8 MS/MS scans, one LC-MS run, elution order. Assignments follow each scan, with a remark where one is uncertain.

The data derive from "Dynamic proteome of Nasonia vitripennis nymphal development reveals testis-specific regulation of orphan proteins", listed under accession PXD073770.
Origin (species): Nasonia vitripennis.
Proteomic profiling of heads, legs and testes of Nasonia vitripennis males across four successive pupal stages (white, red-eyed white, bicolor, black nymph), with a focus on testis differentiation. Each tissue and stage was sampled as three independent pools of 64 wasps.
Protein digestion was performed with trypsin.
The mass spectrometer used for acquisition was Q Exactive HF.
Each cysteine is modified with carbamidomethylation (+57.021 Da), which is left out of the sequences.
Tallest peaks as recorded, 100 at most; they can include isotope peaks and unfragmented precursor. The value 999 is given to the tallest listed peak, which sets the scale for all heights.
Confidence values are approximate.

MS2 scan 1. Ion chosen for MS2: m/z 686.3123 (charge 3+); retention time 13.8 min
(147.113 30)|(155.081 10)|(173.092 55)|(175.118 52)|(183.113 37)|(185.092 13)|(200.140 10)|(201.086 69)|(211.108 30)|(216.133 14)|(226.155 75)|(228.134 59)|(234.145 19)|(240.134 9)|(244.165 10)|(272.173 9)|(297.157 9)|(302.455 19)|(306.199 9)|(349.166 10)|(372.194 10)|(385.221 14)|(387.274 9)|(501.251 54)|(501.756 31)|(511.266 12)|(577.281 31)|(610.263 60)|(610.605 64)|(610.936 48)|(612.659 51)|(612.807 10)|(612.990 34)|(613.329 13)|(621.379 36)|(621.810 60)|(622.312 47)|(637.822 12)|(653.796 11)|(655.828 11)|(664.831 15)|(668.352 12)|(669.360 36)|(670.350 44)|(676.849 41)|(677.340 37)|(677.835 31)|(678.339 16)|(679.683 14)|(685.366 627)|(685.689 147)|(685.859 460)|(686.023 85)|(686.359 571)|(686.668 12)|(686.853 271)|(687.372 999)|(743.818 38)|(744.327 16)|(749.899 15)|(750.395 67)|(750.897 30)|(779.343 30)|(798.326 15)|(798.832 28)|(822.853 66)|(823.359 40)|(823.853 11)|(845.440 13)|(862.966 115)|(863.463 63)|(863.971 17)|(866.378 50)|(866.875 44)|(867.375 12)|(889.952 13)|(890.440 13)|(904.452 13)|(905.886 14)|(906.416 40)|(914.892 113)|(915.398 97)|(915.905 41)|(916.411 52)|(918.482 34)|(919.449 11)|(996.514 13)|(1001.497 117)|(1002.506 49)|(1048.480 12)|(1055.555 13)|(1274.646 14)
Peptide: LNPSSASMSQHGASSHQDSK via the M+1 peak, 90%
Bond coverage: 8 of 19
Peak identities: 914.892 (y18 2+), 915.398 (y18 2+ iso1), 822.853 (y16 2+), 610.263 (y18 3+), 228.134 (b2), 916.411 (y18 2+ iso3), 866.378 (y17 2+), 866.875 (y17 2+ iso1), 915.905 (y18 2+ iso2), 823.359 (y16 2+ iso1), 743.818 (y14 2+), 779.343 (y15 2+), 147.113 (y1), 211.108 (b2-NH3), 234.145 (y2), 905.886 (y18-H2O 2+), 216.133 (y2-H2O), 867.375 (y17 2+ iso2), 823.853 (y16 2+ iso2), 349.166 (y3), 200.140 (a2)

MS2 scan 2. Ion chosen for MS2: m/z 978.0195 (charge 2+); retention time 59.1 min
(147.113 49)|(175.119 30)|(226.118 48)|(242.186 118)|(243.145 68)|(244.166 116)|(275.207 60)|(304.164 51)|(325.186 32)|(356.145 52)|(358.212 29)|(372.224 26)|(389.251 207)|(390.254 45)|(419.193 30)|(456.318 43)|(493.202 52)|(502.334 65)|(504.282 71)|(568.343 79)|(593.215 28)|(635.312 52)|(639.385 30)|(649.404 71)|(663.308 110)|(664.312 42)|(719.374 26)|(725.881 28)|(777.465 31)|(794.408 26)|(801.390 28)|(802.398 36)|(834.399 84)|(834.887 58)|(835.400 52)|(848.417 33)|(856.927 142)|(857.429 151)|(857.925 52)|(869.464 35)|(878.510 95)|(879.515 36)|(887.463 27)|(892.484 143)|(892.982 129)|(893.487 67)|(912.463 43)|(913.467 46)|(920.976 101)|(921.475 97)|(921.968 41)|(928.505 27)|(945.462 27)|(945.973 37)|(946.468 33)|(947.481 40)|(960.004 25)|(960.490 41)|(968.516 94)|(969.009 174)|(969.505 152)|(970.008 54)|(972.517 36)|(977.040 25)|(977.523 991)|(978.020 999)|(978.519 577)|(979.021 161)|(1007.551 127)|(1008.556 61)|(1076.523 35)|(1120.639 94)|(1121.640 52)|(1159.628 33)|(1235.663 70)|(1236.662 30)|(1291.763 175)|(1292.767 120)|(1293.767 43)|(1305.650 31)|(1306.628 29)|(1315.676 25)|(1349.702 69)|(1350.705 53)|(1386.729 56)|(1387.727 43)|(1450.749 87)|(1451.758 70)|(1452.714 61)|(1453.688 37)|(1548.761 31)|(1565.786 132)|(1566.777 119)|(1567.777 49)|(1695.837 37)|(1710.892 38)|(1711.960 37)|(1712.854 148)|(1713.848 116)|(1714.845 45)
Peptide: IKFDTNDIETQFINKK via the M+1 peak, 99%
Bond coverage: 15 of 15
Peak identities: 978.020 (p 2+ iso1), 977.523 (p 2+), 978.519 (p 2+ iso2), 389.251 (b3), 969.009 (p-NH3 2+), 979.021 (p 2+ iso3), 969.505 (p-NH3 2+ iso1), 857.429 (y14 2+ iso1), 1712.854 (y14), 856.927 (y14 2+), 1565.786 (b13), 1007.551 (y8), 1566.777 (b13 iso1), 242.186 (b2), 1713.848 (y14 iso1), 920.976 (y15 2+), 921.475 (y15 2+ iso1), 878.510 (y7), 1120.639 (y9), 968.516 (p-H2O 2+), 1450.749 (y12), 834.399 (b7), 504.282 (b4), 649.404 (y5), 1451.758 (y12 iso1), 1235.663 (y10), 1349.702 (y11), 243.145 (int NK), 502.334 (y4), 1008.556 (y8 iso1), 1452.714 (b12), 275.207 (y2), 970.008 (p-NH3 2+ iso2), 1350.705 (y11 iso1), 835.400 (b7 iso1), 1121.640 (y9 iso1), 857.925 (y14 2+ iso2), 1567.777 (b13 iso2), 147.113 (y1), 1714.845 (y14 iso2), 390.254 (b3 iso1), 912.463 (y15-NH3 2+), 947.481 (b8), 1695.837 (y14-NH3), 879.515 (y7 iso1), 1076.523 (b9), 848.417 (y14-NH3 2+), 1548.761 (b13-NH3), 777.465 (y6), 1236.662 (y10 iso1), 725.881 (y12 2+), 372.224 (b3-NH3), 719.374 (b6)

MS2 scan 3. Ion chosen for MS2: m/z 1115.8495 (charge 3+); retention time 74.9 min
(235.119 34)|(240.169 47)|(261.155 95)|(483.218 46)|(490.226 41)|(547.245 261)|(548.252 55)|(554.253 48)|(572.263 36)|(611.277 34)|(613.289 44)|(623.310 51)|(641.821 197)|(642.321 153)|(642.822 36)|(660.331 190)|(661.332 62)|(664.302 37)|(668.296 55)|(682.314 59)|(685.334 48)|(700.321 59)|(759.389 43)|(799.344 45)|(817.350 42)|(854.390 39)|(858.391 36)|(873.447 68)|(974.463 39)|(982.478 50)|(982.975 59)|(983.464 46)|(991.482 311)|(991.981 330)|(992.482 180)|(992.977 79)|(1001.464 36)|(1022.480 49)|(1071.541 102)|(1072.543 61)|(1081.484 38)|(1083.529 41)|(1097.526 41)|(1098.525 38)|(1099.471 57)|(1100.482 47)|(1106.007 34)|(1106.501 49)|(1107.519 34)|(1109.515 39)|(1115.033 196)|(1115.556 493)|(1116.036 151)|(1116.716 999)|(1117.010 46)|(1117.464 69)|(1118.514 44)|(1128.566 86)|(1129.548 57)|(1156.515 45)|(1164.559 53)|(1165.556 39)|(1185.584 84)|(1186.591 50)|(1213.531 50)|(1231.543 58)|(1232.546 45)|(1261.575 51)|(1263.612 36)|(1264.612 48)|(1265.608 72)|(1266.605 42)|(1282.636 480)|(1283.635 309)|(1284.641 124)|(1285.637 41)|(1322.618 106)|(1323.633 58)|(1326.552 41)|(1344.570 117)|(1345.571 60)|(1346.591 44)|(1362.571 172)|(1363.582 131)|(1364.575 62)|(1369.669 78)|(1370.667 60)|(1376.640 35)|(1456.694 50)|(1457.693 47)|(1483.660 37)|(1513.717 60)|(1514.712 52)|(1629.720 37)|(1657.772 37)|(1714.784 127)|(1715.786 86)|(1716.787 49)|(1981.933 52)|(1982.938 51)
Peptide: EGGSGLAGGMGSGVGGMPGIGGSGSSPGGPTNVLGNDNK via the M+2 peak, 99%
Bond coverage: 19 of 38
Peak identities: 1282.636 (y13), 991.981 (y22 2+ iso1), 991.482 (y22 2+), 1283.635 (y13 iso1), 547.245 (y5), 641.821 (y13 2+), 660.331 (y6), 992.482 (y22 2+ iso2), 1362.571 (b17), 642.321 (y13 2+ iso1), 1363.582 (b17 iso1), 1714.784 (y19), 1284.641 (y13 iso2), 1344.570 (b17-H2O), 1071.541 (y10), 261.155 (y2), 1715.786 (y19 iso1), 1128.566 (y11), 1185.584 (y12), 992.977 (y22 2+ iso3), 1369.669 (y14), 1265.608 (y13-NH3), 873.447 (y8), 661.332 (y6 iso1), 1364.575 (b17 iso2), 1072.543 (y10 iso1), 1370.667 (y14 iso1), 1345.571 (b17-H2O iso1), 1513.717 (y16), 982.975 (y22-H2O 2+ iso1), 1231.543 (b16), 1099.471 (b14-H2O), 548.252 (y5 iso1), 668.296 (b9-H2O), 1514.712 (y16 iso1), 1981.933 (y22), 1982.938 (y22 iso1), 1456.694 (y15), 1213.531 (b16-H2O), 982.478 (y22-H2O 2+), 1186.591 (y12 iso1), 1716.787 (y19 iso2), 1264.612 (y13-H2O), 685.334 (y14 2+), 554.253 (b7-H2O), 1100.482 (b14-H2O iso1), 1457.693 (y15 iso1), 483.218 (b6-H2O), 799.344 (b10-H2O), 1156.515 (b15-H2O), 1232.546 (b16 iso1), 759.389 (y7), 1266.605 (y13-NH3 iso1), 817.350 (b10), 490.226 (y4), 1285.637 (y13 iso3), 1109.515 (p-NH3 3+), 1657.772 (y18), 1629.720 (b20), 572.263 (b7), 642.822 (y13 2+ iso2), 611.277 (b8-H2O)

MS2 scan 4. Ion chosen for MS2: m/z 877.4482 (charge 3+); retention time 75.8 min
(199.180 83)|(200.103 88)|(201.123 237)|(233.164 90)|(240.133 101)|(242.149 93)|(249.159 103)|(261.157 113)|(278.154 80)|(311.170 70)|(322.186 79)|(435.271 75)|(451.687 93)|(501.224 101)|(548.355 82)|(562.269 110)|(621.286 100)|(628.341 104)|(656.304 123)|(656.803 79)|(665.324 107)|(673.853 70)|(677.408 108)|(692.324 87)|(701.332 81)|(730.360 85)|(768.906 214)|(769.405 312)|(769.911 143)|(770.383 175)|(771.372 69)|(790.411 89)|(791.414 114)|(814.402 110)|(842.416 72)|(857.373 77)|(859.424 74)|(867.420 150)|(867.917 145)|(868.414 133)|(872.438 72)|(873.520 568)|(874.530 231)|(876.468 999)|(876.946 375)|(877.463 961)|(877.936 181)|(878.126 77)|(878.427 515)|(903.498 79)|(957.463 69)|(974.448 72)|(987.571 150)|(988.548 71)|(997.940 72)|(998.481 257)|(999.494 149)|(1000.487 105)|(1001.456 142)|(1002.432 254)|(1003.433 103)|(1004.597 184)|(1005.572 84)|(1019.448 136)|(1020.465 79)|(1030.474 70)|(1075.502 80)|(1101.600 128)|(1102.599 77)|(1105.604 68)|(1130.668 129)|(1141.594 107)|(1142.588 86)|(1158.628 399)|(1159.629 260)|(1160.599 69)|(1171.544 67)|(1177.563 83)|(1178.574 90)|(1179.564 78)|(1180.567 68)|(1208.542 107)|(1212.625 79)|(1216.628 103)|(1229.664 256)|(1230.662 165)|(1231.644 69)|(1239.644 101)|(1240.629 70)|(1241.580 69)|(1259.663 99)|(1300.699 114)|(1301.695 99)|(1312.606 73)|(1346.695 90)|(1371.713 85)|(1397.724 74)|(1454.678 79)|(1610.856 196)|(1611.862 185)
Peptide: QAEEPNNHVPAAAAAGNNPVELLFR via the M+1 peak, 98%
Bond coverage: 12 of 24
Peak identities: 873.520 (y7), 1158.628 (y10), 1159.629 (y10 iso1), 1229.664 (y11), 1002.432 (b9-NH3), 874.530 (y7 iso1), 1610.856 (y16), 1611.862 (y16 iso1), 1230.662 (y11 iso1), 987.571 (y8), 1001.456 (b9-H2O), 1019.448 (b9), 1101.600 (y9), 656.304 (b13-H2O 2+), 1300.699 (y12), 562.269 (int PNNHV), 677.408 (y5), 1141.594 (y10-NH3), 1003.433 (b9-NH3 iso1), 240.133 (int PAA), 501.224 (b9-H2O 2+), 621.286 (b12-NH3 2+), 1301.695 (y12 iso1), 451.687 (b8-H2O 2+), 200.103 (b2), 692.324 (b14-NH3 2+), 1142.588 (y10-NH3 iso1), 548.355 (y4), 656.803 (b13-H2O 2+ iso1), 322.186 (y2), 1212.625 (y11-NH3), 1454.678 (b15-NH3), 1102.599 (y9 iso1), 435.271 (y3), 1312.606 (b13-NH3), 311.170 (int NPV)

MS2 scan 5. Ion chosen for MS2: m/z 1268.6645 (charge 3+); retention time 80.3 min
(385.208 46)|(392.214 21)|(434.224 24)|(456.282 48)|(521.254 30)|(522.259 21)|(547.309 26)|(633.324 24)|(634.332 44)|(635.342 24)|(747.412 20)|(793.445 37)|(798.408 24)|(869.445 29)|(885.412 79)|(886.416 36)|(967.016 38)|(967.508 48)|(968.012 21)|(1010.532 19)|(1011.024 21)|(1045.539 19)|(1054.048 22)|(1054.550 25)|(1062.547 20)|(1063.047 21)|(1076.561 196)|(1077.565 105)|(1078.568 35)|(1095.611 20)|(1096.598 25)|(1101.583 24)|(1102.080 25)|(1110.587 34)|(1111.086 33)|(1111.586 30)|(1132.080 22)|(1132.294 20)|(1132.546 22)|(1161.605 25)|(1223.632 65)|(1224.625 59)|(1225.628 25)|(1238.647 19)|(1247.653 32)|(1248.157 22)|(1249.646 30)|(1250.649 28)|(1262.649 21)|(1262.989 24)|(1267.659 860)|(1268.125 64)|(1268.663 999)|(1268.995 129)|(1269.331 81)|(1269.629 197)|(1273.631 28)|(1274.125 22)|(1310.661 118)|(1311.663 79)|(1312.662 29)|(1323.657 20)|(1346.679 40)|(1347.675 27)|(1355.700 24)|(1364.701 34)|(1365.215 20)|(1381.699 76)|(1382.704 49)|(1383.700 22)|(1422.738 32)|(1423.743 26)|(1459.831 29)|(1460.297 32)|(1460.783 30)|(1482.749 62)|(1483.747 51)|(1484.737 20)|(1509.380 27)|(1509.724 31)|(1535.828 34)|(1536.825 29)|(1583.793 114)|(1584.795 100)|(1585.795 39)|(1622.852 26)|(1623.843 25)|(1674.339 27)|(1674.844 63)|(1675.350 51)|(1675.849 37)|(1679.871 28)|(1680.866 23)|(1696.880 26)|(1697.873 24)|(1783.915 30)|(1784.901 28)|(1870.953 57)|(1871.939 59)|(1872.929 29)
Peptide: VKVEPGCDPNKVVLSGPGVSSITTASFPADFVIDTAK via the M+1 peak, 99%
Bond coverage: 18 of 36
Peak identities: 1076.561 (y10), 1310.661 (y12), 1583.793 (y15), 1077.565 (y10 iso1), 1584.795 (y15 iso1), 885.412 (b8), 1311.663 (y12 iso1), 1381.699 (y13), 1223.632 (y11), 1674.844 (y33 2+ iso1), 1482.749 (y14), 1224.625 (y11 iso1), 1870.953 (y18), 1675.350 (y33 2+ iso2), 1483.747 (y14 iso1), 1382.704 (y13 iso1), 456.282 (b4), 1585.795 (y15 iso2), 967.016 (b19 2+), 793.445 (y7), 1675.849 (y33 2+ iso3), 886.416 (b8 iso1), 1078.568 (y10 iso2), 1110.587 (b22 2+), 1535.828 (b14), 1111.086 (b22 2+ iso1), 1422.738 (b13), 1111.586 (b22 2+ iso2), 1783.915 (y17), 1536.825 (b14 iso1), 1312.662 (y12 iso2), 1679.871 (b16), 1674.339 (y33 2+), 1423.743 (b13 iso1), 1696.880 (y16), 547.309 (y5), 1622.852 (b15), 1054.550 (b21 2+ iso1), 1225.628 (y11 iso2), 1102.080 (b22-H2O 2+ iso1), 1623.843 (b15 iso1), 434.224 (y4), 1697.873 (y16 iso1), 1101.583 (b22-H2O 2+), 1262.989 (p-NH3 3+ iso1), 1680.866 (b16 iso1), 1054.048 (b21 2+), 1383.700 (y13 iso2), 1262.649 (p-NH3 3+), 1063.047 (y21 2+ iso1), 1484.737 (y14 iso2), 1062.547 (y21 2+), 1010.532 (b20 2+)

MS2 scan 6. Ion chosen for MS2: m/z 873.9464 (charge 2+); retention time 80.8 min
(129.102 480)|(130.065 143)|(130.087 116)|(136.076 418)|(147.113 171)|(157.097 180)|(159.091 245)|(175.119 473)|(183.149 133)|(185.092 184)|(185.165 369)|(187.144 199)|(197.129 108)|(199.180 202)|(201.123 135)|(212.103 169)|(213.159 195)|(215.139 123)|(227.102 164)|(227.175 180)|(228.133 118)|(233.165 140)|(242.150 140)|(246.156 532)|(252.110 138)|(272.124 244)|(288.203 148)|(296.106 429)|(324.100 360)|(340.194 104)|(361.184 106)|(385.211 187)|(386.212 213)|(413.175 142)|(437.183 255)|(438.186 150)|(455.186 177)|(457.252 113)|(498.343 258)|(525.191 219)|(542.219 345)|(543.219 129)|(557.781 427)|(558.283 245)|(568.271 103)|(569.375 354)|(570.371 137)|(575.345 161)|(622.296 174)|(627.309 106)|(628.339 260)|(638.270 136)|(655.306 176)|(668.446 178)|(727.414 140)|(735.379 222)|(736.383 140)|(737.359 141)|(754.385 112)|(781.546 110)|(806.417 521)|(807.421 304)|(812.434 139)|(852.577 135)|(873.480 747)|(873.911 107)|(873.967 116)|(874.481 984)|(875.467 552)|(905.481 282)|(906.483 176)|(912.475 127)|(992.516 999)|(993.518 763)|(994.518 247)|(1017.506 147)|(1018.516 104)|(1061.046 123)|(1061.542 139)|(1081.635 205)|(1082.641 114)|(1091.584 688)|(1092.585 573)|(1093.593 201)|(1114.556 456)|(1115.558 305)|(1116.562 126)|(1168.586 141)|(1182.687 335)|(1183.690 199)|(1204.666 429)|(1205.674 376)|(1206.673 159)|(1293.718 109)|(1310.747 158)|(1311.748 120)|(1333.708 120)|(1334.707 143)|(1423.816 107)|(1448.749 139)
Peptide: SPNNELVSVALNFDAR via the M+1 peak, 99%
Bond coverage: 12 of 15
Peak identities: 992.516 (y9), 993.518 (y9 iso1), 1091.584 (y10), 1092.585 (y10 iso1), 246.156 (y2), 806.417 (y7), 175.119 (y1), 1204.666 (y11), 1205.674 (y11 iso1), 542.219 (b5), 807.421 (y7 iso1), 905.481 (y8), 994.518 (y9 iso2), 735.379 (y6), 525.191 (b5-NH3), 1093.593 (y10 iso2), 185.092 (b2), 157.097 (a2), 455.186 (int PNNE), 655.306 (b6), 906.483 (y8 iso1), 622.296 (y5), 1206.673 (y11 iso2), 1334.707 (y12 iso1), 413.175 (b4), 736.383 (y6 iso1), 638.270 (b6-NH3), 543.219 (b5 iso1), 1333.708 (y12), 627.309 (a6), 361.184 (y3), 568.271 (int PNNEL)

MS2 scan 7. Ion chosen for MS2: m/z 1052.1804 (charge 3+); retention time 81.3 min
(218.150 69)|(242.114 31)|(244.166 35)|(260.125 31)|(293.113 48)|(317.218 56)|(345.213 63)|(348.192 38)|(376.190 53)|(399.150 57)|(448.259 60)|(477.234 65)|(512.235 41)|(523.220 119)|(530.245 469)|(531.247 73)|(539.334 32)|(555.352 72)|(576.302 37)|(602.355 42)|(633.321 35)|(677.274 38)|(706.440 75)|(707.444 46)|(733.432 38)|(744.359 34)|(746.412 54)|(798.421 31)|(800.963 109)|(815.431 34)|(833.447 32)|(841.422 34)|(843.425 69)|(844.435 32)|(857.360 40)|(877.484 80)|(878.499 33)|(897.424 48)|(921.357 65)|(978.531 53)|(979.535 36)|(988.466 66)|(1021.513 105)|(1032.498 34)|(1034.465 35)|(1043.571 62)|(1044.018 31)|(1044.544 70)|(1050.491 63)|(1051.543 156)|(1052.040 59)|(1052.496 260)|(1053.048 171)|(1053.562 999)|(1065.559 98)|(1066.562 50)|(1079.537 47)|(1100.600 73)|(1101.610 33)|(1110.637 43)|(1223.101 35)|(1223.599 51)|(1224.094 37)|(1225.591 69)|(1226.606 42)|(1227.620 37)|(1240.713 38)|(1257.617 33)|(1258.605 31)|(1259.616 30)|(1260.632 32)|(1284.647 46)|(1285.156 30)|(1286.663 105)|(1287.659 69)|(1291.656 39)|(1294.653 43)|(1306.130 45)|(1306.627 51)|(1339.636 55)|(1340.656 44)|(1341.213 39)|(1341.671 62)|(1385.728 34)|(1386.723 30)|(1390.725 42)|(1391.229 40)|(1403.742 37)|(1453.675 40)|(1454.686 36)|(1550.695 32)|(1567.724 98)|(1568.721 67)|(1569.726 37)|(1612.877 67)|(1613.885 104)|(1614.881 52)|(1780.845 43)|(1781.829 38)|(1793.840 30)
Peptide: ALYEVGLSGCPIINVNNNCSTGSTALMVAK via the M+1 peak, 65%; else ALYEVGLSGCPIIN[Deamidated]VNNNCSTGSTALMVAK, 35%
Peak identities (first sequence): 1567.724 (y15), 1065.559 (y11), 877.484 (y9), 218.150 (y2), 1225.591 (y12), 1568.721 (y15 iso1), 477.234 (b4), 1050.491 (b10), 448.259 (y4), 317.218 (y3), 1339.636 (y13), 746.412 (b7), 978.531 (y10), 1066.562 (y11 iso1), 1780.845 (y17), 1453.675 (y14), 733.432 (y7), 348.192 (b3), 1569.726 (y15 iso2), 576.302 (b5), 1454.686 (y14 iso1), 979.535 (y10 iso1), 633.321 (b6), 815.431 (b8-H2O), 1032.498 (b10-H2O), 1550.695 (y15-NH3), 1260.632 (b12), 833.447 (b8), 242.114 (int STA-H2O), 260.125 (int STA), 1044.018 (y20-NH3 2+)

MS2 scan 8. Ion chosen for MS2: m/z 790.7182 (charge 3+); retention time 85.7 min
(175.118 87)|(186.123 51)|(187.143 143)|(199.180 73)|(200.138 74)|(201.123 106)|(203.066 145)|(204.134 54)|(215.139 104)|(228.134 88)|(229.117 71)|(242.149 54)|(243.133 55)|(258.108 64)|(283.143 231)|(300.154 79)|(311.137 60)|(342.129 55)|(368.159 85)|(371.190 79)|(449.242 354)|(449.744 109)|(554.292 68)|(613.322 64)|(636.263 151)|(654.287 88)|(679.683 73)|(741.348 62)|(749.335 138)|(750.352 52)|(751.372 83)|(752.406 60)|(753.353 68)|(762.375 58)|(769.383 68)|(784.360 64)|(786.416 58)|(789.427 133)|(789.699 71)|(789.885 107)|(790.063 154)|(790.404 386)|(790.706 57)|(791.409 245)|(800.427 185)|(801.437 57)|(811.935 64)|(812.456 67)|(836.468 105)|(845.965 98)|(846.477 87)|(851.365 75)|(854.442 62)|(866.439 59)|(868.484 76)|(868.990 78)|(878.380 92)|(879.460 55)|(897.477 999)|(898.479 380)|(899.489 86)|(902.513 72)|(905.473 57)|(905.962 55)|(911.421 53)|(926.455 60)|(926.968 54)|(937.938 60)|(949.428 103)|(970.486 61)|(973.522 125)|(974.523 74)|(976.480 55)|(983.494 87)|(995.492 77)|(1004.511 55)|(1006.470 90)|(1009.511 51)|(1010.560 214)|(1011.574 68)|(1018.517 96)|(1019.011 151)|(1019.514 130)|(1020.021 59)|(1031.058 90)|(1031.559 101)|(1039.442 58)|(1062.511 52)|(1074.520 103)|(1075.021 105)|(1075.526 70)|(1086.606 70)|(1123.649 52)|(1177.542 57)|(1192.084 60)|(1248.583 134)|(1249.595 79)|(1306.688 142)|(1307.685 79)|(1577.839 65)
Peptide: IQAEELGRIFRCM[Oxidation]YP[Oxidation]GGQGR, 25%
Peak identities: 897.477 (b8), 898.479 (b8 iso1), 449.242 (b8 2+), 1010.560 (b9), 449.744 (b8 2+ iso1), 175.118 (y1), 899.489 (b8 iso2), 300.154 (int ELG), 769.383 (p-CH4SO 3+), 879.460 (b8-H2O), 242.149 (b2), 750.352 (y7)